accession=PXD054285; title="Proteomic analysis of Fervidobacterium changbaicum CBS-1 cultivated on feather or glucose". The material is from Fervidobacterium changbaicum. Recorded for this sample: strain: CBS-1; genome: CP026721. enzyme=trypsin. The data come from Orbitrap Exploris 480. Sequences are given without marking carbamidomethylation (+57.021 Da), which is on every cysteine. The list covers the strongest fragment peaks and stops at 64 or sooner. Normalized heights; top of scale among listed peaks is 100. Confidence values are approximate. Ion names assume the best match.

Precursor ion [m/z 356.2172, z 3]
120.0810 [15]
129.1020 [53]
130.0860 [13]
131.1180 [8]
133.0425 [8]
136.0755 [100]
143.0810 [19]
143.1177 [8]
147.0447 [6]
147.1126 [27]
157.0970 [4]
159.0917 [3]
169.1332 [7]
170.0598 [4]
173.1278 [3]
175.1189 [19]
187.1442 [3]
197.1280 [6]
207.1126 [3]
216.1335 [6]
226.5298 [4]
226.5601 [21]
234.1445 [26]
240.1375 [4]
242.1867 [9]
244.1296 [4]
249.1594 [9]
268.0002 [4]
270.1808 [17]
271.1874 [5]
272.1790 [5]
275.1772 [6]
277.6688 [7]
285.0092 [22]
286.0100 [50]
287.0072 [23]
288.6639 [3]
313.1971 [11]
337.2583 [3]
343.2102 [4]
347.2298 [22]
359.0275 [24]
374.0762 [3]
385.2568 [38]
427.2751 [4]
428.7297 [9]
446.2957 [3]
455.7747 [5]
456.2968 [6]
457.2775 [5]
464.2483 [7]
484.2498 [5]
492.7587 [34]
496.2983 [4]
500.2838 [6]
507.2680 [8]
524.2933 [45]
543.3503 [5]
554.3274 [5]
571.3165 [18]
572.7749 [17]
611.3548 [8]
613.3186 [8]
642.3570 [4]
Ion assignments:
147.1126	y1
234.1445	y2
347.2298	y3
446.2957	y4
543.3503	y5
272.1790	y5++
455.7747	y8++
157.0970	b2
313.1971	b3
524.2933	b5
130.0860	y1-NH3
216.1335	y2-H2O
496.2983	y9-H2O++
507.2680	b5-NH3
129.1020	a2
Match: GVRPNPVLSK
Confidence: 99%
Close rivals: none close
Calculated mass: 1065.6295 Da
Precursor mass error: +0.3 ppm
Intensity explained: 28%
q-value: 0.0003
Source protein: NADH-dependent alcohol dehydrogenase (CBS1_07345, A0ABX5QTG6)
Protein's organism: Fervidobacterium changbaicum
Neutral mass: 1065.630 Da
Peptide ends: one end was not made by the enzyme
Residues whose order the peaks leave open: G1-V2, P4-N5